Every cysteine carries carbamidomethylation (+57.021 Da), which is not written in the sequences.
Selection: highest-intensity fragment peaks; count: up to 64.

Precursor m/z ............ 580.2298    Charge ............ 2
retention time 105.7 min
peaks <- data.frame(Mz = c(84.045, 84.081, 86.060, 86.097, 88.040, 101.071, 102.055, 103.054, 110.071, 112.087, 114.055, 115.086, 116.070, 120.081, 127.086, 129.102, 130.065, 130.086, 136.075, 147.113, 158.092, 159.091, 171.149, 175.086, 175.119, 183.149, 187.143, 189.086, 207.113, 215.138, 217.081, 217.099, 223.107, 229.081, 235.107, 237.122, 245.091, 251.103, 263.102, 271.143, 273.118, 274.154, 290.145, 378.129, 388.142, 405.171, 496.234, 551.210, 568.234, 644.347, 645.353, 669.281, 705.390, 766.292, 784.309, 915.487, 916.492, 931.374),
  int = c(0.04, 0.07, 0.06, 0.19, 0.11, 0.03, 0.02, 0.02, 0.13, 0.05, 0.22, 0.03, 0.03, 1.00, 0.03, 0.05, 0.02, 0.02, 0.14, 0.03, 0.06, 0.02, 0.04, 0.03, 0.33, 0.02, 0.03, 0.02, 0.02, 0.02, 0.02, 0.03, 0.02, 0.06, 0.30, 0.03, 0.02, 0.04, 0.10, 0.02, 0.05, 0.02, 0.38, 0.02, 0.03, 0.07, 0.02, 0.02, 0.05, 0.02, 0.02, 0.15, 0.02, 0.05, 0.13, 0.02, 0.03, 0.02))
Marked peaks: 175.119 -> y1; 290.145 -> y2; 405.171 -> y3; 568.234 -> y4; 669.281 -> y5; 784.309 -> y6; 931.374 -> y7; 114.055 -> b1; 229.081 -> b2; 158.092 -> y1-17; 273.118 -> y2-17; 388.142 -> y3-17; 551.210 -> y4-17; 766.292 -> y6-18; 86.060 -> a1; 189.086 -> internal DT-28; 217.081 -> internal DT; 235.107 -> internal DF-28; 263.102 -> internal DF; 378.129 -> internal DFD; 88.040 -> immonium D; 112.087 -> immonium R-17; 120.081 -> immonium F; 136.075 -> immonium Y
Top hit: [+42.0106]-ADFDTYDDR
Posterior probability: 0.99
Mods: acetylation on the N-terminus | Formula: C49H66N12O21 | Calculated mass: 1158.4465 Da | Share of listed intensity explained: 74% | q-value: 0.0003 | Stretches of unproven order: none

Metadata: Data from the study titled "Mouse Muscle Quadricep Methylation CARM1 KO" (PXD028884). Material from Mus musculus was analysed. Experimental condition: material: quadriceps muscle; genotype: CARM1 muscle knockout; extract: monomethyl arginine immunoaffinity enrichment. Proteolysis: trypsin. Instrument used: Q Exactive HF. Fragmentation used: HCD.